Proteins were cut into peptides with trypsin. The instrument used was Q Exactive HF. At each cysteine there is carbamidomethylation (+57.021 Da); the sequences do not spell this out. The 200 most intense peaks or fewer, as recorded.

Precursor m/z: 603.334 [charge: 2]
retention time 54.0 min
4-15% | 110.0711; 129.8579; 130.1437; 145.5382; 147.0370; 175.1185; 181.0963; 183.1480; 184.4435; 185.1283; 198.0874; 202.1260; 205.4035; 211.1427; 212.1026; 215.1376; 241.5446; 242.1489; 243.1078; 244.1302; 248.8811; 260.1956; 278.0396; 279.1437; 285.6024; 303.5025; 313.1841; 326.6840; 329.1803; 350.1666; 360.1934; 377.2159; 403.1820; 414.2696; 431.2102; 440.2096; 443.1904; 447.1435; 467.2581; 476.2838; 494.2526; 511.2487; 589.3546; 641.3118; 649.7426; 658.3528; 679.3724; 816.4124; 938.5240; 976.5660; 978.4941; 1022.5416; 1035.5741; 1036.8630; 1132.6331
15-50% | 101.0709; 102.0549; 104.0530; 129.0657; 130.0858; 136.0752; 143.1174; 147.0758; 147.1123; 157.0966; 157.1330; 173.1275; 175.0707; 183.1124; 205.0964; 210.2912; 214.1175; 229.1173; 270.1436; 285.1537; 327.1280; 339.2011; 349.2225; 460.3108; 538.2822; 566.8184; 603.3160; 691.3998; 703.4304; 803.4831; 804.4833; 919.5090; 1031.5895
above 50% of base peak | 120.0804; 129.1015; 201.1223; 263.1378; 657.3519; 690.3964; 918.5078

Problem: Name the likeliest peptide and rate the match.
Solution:
1) SSLDLTESLIK - 99%

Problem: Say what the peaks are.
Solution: {"102.0549": "imm E", "129.1015": "y1-H2O", "130.0858": "y1-NH3", "147.0758": "a2", "147.1123": "y1", "175.0707": "b2", "260.1956": "y2", "270.1436": "b3-H2O", "403.1820": "b4", "431.2102": "internal-LTES", "460.3108": "y4", "589.3546": "y5", "690.3964": "y6", "691.3998": "y6 isotope", "803.4831": "y7", "804.4833": "y7 isotope", "918.5078": "y8", "919.5090": "y8 isotope", "1031.5895": "y9"}

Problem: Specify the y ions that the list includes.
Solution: y1, y2, y4, y5, y6, y7, y8 and y9.